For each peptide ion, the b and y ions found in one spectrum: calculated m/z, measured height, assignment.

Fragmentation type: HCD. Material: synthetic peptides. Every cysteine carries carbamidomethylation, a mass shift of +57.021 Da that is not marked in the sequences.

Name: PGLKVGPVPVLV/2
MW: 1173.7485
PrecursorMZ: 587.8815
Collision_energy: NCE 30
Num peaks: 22
118.086 3 y1
155.081 7 b2
231.170 54 y2
268.166 7 b3
374.739 10 b8^2
396.261 13 b4
423.266 100 b9^2
427.292 42 y4
472.800 79 b10^2
495.329 8 b5
529.342 22 b11^2
552.350 4 b6
649.403 4 b7
680.434 1 y7
748.472 73 b8
779.503 1 y8
845.524 2 b9
907.598 2 y9
944.593 56 b10
1020.682 1 y10
1057.677 4 b11
1077.703 3 y11

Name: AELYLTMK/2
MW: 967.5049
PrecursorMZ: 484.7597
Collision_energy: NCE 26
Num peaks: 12
147.113 4 y1
201.087 61 b2
278.153 6 y2
314.171 9 b3
328.178 1 y5^2
379.201 17 y3
384.720 5 y6^2
449.241 2 y7^2
492.285 19 y4
655.348 47 y5
768.432 100 y6
897.475 8 y7

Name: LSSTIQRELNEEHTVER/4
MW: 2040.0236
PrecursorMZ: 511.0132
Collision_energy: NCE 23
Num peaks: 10
201.123 13 b2
321.172 2 y5^2
385.693 2 y6^2
504.278 2 y4
513.922 3 y12^3
551.617 5 y13^3
585.299 9 y14^3
614.310 100 y15^3
641.337 2 y5
643.320 95 y16^3

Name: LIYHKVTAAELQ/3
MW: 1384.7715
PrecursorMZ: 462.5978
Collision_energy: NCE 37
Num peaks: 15
147.076 100 y1
227.175 28 b2
260.160 9 y2
390.239 2 b3
428.258 3 b7^2
463.777 6 b8^2
499.295 14 b9^2
527.298 12 b4
563.816 2 b10^2
655.393 9 b5
754.461 8 b6
855.509 5 b7
926.546 3 b8
997.583 5 b9
1126.625 3 b10

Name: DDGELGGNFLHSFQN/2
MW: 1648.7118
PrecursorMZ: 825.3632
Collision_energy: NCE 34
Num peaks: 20
133.061 9 y1
231.061 77 b2
261.119 13 y2
288.083 100 b3
408.188 5 y3
417.125 79 b4
495.220 3 y4
530.209 8 b5
587.231 3 b6
617.304 1 y11^2
632.279 45 y5
745.363 9 y6
892.431 7 y7
905.364 3 b9
1006.474 4 y8
1063.496 8 y9
1120.517 36 y10
1155.506 2 b11
1233.601 14 y11
1242.539 3 b12

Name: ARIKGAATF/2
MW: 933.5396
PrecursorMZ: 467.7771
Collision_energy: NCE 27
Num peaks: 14
166.086 44 y1
228.146 7 b2
267.134 77 y2
299.195 4 b6^2
334.714 23 b7^2
338.171 4 y3
385.238 79 b8^2
469.325 23 b4
526.346 7 b5
594.325 2 y6
597.383 33 b6
668.420 100 b7
707.409 7 y7
769.468 25 b8

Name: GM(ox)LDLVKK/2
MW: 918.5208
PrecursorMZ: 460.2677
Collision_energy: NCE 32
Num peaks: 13
147.113 47 y1
205.064 84 b2
275.208 69 y2
318.148 8 b3
358.239 9 y6^2
374.276 22 y3
431.757 15 y7^2
433.175 13 b4
487.360 32 y4
546.259 7 b5
602.387 64 y5
645.328 2 b6
715.471 100 y6